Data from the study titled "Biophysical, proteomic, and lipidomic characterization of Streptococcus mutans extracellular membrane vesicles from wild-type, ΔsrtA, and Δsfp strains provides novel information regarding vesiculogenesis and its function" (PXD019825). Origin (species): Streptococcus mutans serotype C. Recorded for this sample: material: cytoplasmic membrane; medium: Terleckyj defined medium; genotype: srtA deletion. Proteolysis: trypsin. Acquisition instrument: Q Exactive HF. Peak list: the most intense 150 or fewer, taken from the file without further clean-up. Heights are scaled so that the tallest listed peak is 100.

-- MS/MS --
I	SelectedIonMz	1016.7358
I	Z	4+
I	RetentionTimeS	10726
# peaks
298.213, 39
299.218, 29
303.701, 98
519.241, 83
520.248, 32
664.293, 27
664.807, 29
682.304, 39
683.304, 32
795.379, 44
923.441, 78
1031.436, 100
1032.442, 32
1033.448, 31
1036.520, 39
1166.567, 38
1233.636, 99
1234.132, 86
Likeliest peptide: IAVDAM(ox)GGDNAPQAIVEGVNQALADFSDIEIQLYGDEAK
How sure: 0.60
Other contenders: other (0.40)
Fragment assignments:
1031.436 b(11)
519.241 y(5)
923.441 y(8)
795.379 y(7)
682.304 y(6)
1036.520 y(9)
1032.442 b(11) M+1
520.248 y(5) M+1
683.304 y(6) M+1
1033.448 b(11) M+2
664.293 y(6)-H2O